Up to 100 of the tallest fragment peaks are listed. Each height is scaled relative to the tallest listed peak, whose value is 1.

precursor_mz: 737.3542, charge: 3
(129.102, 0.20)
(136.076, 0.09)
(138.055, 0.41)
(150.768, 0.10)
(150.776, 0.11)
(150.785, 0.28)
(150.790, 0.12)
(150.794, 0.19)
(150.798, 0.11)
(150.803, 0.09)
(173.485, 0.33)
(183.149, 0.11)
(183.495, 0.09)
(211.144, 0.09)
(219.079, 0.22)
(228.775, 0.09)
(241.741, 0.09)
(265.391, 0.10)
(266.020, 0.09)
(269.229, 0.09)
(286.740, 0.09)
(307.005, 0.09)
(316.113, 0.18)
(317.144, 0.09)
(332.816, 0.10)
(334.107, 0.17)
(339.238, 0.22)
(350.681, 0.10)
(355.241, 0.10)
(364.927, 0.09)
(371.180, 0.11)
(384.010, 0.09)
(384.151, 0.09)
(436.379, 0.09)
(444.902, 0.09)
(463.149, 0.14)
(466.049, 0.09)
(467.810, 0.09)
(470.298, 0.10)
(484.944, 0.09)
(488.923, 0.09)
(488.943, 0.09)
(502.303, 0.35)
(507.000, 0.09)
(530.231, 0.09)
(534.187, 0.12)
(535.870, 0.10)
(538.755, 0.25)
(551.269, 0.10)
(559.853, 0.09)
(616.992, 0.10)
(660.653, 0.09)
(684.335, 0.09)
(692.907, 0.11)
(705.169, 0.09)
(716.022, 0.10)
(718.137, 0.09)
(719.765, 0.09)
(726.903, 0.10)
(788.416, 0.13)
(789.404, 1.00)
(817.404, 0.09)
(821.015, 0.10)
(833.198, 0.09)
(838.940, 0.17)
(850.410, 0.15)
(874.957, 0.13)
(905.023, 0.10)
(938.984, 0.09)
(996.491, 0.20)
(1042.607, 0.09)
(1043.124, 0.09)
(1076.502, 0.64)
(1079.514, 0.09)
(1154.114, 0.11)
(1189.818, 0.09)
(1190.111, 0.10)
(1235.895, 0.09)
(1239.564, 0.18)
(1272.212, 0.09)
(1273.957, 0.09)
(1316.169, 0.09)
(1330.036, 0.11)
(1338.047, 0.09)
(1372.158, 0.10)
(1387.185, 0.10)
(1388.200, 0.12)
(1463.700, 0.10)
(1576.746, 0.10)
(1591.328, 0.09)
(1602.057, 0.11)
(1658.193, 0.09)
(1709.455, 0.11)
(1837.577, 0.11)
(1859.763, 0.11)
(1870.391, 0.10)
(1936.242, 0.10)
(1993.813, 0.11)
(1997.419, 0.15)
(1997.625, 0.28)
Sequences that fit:
  AM[Oxidation]DEAVPLKYPETLNESMR [secure, 99%]
Mods: oxidation on M2; Calculated monoisotopic mass: 2209.0395 Da; Mass error: +0.6 ppm; Bonds covered: 9 of 18; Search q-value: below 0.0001; Source protein: Uncharacterized protein (CHLRE_12g484200v5, A8JHU6); Residues: 69-87; Precursor neutral mass: 2209.041 Da; Order taken from the database: A1-M2, P7-L8, P11-E12, T13-R19
Interpreted peaks:
- 136.08: Y immonium
- 219.08: b2
- 316.11: internal DEA
- 334.11: b3
- 339.24: internal PLK
- 463.15: b4
- 502.30: internal PLKY
- 534.19: b5
- 538.76: y9²⁺
- 684.34: y11²⁺
- 716.02: parent-CH4SO³⁺
- 789.40: y13²⁺
- 838.94: y14²⁺
- 850.41: y7
- 938.98: y16²⁺
- 996.49: y17²⁺
- 1076.50: y9
- 1239.56: y10

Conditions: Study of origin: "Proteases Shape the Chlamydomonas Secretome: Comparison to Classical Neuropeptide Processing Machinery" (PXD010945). Biological source: Chlamydomonas reinhardtii. Experimental condition: material: soluble secretome of mating gametes; extract: SDS-PAGE gel slice, tryptic digest. Proteins were proteolysed with trypsin. Source instrument: Orbitrap Fusion.